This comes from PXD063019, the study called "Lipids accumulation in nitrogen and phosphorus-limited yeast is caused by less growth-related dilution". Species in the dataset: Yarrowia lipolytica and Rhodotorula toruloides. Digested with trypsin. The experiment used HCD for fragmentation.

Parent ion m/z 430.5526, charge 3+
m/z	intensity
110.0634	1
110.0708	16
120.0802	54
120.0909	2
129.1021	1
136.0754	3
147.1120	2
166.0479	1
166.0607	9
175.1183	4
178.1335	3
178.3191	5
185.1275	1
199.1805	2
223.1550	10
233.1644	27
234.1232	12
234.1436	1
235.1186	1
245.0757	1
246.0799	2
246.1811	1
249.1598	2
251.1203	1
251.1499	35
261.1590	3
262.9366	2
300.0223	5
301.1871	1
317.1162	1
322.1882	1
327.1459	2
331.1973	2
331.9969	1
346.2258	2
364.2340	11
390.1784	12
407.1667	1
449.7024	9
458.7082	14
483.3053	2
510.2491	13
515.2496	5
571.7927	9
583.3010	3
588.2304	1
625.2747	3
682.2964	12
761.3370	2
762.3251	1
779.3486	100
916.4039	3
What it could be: {"FILHPGDGMFR": "99%"}
PTMs: none | Elemental formula: C60H88N16O14S | Theoretical neutral mass: 1288.6387 Da | Error: -2.1 ppm | Bonds covered: 9 of 10 | Observed mass: 1288.636 Da
Identified fragments:
- 110.07: H immonium
- 120.08: F immonium
- 175.12: y1
- 223.16: LH-CO internal
- 233.16: a2
- 235.12: HP internal
- 251.15: LH internal
- 261.16: b2
- 322.19: y2
- 364.23: ILH internal
- 390.18: y7++
- 407.17: HPGD internal
- 449.70: y8-H2O++
- 458.71: y8++
- 510.25: y4
- 515.25: y9++
- 571.79: y10++
- 625.27: y5
- 682.30: y6
- 761.34: y7-H2O
- 762.33: y7-NH3
- 779.35: y7
- 916.40: y8